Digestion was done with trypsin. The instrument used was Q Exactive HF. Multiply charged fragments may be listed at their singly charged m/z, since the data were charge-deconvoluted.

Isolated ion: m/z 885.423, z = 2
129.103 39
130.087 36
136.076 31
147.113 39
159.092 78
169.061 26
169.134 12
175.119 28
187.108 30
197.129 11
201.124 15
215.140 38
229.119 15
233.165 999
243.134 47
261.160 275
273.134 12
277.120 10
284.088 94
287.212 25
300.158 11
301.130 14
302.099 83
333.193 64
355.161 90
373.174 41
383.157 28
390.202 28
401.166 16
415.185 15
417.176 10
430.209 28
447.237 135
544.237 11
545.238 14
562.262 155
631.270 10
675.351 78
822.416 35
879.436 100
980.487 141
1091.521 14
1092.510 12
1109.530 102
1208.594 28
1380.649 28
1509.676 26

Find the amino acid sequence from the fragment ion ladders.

For the precursor at m/z 885.423 in charge state 2+, the neutral mass is 1768.831 Da.

y ladder from the C-terminus, baseline water + proton = 19.018:
y1 147.113: +128.095 = K
y2 333.193: +186.080 = W
y3 447.237: +114.044 = N
y4 562.262: +115.025 = D
y5 675.351: +113.089 = L/I
y6 822.416: +147.065 = F
y7 879.436: +57.020 = G
y8 980.487: +101.051 = T
y9 1109.530: +129.043 = E
y? 1380.649: +271.119 = a gap that fits D + R (order open)
y? 1509.676: +129.027 = E
Last y ion to whole peptide (MH+): 260.16 = a gap that fits F + L/I (order open)

b fragments, read from the N-terminus, starting with one proton (1.007):
b2 261.160: +260.153 = a gap that fits F + L/I (order open)
b3 390.202: +129.042 = E
b? 1208.594: +818.392 = a gap, not read here

So far the sequence reads [260.153]E[271.119]ETGFLDNWK, with masses in place of the unread parts. Leu and Ile weigh the same, so both are written L.

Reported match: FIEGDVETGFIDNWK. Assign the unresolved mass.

- FI: calculated 260.152, observed 260.153
- GDV: calculated 271.117, observed 271.119
The peptide's calculated mass is 1768.831 Da.

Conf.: confident, 99%
Annotation:
- y1, 147.113
- y2, 333.193
- y3, 447.237
- y4, 562.262
- y5, 675.351
- y6, 822.416
- y7, 879.436
- y8, 980.487
- y9, 1109.530
- y12, 1380.649
- y13, 1509.676
- b2, 261.160
- b3, 390.202
- b11, 1208.594
- y1-18, 129.103
- y1-17, 130.087
- y3-17, 430.209
- y4-17, 545.238
- y9-18, 1091.521
- y9-17, 1092.510
- b5-18, 544.237
- a2, 233.165
- int VE-28, 201.124
- int IE-28, 215.140
- int VE, 229.119
- int IE, 243.134
- int NW-28, 273.134
- int EGD-18, 284.088
- int IEG, 300.158
- int NW, 301.130
- int EGD, 302.099
- int EGDV, 401.166
- int IEGD, 415.185
- imm(W), 159.092